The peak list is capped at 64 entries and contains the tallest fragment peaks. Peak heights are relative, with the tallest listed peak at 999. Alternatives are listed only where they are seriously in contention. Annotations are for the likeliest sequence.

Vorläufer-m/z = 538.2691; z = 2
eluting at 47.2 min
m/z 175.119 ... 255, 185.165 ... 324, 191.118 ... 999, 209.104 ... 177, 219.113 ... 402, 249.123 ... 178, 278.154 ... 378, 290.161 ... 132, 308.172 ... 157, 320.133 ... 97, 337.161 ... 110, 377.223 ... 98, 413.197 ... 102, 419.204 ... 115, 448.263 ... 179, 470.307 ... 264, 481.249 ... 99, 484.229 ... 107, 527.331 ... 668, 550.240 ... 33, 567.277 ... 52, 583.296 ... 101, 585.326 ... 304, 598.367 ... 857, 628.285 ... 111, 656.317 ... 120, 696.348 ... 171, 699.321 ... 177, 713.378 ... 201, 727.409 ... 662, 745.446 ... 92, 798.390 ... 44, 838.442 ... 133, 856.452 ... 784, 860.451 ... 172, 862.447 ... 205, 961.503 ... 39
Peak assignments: y2+ +MK 278.154; y3+ +V 377.223; y4+ +A 448.263; y5+ +H 585.326; y6+ +Q 713.378; y7+ +F 860.451; y8+ +T 961.503; y8++ 481.249; b5+ 628.285; b6+ +A 699.321; b7+ +V 798.390; y6-NH3+ 696.348; internal HAV 308.172; internal QHA 337.161; internal FQH 413.197; internal FQHA 484.229
Proposed peptide: [+43.0058]-ATFQHAVMK
Chance of being right: 0.85
Mods: carbamylation on the N-terminus; Backbone bonds with an ion: 7 of 8; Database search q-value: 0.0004; Taxon: Salmo salar; Order not shown by the fragments: M8-K9

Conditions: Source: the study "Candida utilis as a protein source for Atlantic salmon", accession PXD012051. Sampled organism(s): Salmo salar. Atlantic salmon were fed a fishmeal control diet or diets with soybean meal and/or Candida utilis yeast to study distal intestine responses and plasma proteome changes. Plasma from four fish per diet (fishmeal, soybean meal, soybean meal plus 200 g/kg C. utilis, fishmeal plus 200 g/kg C. utilis) was sampled after 30 days of feeding and analysed by label-free proteomics. Enzymatic digestion was performed using trypsin. Instrument = Q Exactive.